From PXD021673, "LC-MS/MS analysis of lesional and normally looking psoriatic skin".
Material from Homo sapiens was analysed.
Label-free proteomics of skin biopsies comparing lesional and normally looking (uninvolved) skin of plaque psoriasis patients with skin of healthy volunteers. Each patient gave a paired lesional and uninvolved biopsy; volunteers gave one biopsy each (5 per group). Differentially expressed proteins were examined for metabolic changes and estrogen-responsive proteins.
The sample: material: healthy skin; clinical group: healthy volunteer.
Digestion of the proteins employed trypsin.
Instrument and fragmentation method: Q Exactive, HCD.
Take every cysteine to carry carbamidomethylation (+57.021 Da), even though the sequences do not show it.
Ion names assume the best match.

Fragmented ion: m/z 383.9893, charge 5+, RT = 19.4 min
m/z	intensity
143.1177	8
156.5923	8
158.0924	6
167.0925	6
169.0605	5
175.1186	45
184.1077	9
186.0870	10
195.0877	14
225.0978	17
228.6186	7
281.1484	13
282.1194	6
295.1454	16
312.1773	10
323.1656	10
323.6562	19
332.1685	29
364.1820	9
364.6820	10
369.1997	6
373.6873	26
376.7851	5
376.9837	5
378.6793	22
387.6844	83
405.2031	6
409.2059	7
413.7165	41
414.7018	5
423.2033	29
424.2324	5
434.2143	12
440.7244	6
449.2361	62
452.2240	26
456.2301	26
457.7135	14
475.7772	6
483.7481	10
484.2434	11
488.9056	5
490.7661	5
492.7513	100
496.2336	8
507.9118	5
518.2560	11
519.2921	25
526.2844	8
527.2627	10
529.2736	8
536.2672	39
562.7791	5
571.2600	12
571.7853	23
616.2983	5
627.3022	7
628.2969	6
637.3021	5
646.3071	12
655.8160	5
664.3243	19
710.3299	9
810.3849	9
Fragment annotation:
492.7513,y9^2
387.6844,b8^2
449.2361,y8^2
175.1186,y1
413.7165,y7^2
536.2672,y10^2
423.2033,b9^2
452.2240,b5
456.2301,y4
571.7853,y11^2
378.6793,b8-H2O^2
323.6562,b7^2
664.3243,y13^2
225.0978,b2
295.1454,b6^2
195.0877,internal GH
457.7135,b10-H2O^2
571.2600,y5
434.2143,b5-H2O
646.3071,b7
483.7481,y9-H2O^2
312.1773,y2
186.0870,internal GQ
527.2627,y10-H2O^2
710.3299,y6-NH3
364.1820,y6^2
156.5923,y2^2
228.6186,y4^2
627.3022,y12-NH3^2
405.2031,y7-NH3^2
282.1194,b3
440.7244,y8-NH3^2
167.0925,internal GH-CO
628.2969,b7-H2O
158.0924,y1-NH3
369.1997,y3
424.2324,a5
655.8160,y13-NH3^2
507.9118,y15^3
562.7791,y11-H2O^2
488.9056,y14^3
Likeliest peptide: HSGIGHGQASSAVRDSGHR
Reliability: very high
Lower-ranked matches: none close
Mods: none
Monoisotopic mass: 1914.9157 Da
Precursor error: -2.9 ppm
From protein: Filaggrin (FLG, P20930)
Organism: Homo sapiens
Observed mass: 1914.910 Da